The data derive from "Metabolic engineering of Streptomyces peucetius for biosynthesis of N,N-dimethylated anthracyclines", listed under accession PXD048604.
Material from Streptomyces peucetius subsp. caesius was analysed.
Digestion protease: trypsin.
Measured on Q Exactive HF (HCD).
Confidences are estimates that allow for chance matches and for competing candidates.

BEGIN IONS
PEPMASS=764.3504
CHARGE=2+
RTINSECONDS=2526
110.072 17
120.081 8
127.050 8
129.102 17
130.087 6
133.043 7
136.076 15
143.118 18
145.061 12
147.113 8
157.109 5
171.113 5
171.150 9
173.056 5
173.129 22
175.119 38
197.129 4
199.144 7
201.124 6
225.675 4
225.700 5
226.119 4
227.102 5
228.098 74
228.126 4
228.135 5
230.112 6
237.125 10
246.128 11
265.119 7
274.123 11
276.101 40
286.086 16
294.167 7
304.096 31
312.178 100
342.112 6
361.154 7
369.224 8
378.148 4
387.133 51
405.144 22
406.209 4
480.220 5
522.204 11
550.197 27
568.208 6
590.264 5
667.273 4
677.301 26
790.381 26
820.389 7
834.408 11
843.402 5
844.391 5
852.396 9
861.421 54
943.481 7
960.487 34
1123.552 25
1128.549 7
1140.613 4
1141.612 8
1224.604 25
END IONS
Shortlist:
#1 (cam)-DMTYVALSYDHR, probability 75%
#2 DM(cam)TYVALSYDHR, probability 10%
#3 D(cam)MTYVALSYDHR, probability 5%
The site of the modification is ambiguous.
Neutral mass: 1526.686 Da
Fragment ions, taking the likeliest candidate:
175.12,y1
312.18,y2
590.26,y4
677.30,y5
790.38,y6
861.42,y7
960.49,y8
1123.55,y9
1224.60,y10
173.06,b1
304.10,b2
405.14,b3
568.21,b4
667.27,b5
157.11,y1-H2O
294.17,y2-H2O
843.40,y7-H2O
844.39,y7-NH3
286.09,b2-H2O
387.13,b3-H2O
550.20,b4-H2O
145.06,a1
276.10,a2
143.12,int(VA-CO)
171.11,int(VA)
173.13,int(LS-CO)
201.12,int(LS)
237.13,int(TY-CO)
265.12,int(TY)
110.07,H immonium
136.08,Y immonium